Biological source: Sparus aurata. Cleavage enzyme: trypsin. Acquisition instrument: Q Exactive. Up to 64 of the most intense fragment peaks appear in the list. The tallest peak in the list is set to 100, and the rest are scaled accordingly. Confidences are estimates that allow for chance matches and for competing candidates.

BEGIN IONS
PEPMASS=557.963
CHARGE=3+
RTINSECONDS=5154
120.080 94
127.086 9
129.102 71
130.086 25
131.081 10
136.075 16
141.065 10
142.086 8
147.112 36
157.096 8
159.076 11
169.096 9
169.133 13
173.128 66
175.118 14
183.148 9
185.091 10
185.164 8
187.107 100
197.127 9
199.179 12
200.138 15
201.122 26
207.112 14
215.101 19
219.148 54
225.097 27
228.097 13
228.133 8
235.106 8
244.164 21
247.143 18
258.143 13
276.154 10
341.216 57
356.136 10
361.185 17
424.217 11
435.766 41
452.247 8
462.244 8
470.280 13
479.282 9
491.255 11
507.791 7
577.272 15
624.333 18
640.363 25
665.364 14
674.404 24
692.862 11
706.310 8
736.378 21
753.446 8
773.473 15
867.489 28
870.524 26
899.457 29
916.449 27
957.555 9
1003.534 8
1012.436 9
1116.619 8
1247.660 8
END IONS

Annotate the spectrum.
[(147.112, "y1 +K"), (276.154, "y2 +E"), (1003.534, "y8"), (1116.619, "y9 +L"), (1247.660, "y10 +M"), (624.333, "y10++"), (692.862, "y11++ +H"), (462.244, "y11+++"), (736.378, "y12++ +S"), (491.255, "y12+++"), (201.122, "b2 +SL"), (129.102, "y1-H2O"), (130.086, "y1-NH3"), (258.143, "y2-H2O"), (173.128, "a2")]

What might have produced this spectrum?
1. SLSHMLTVRLEEEK (confident, 99%)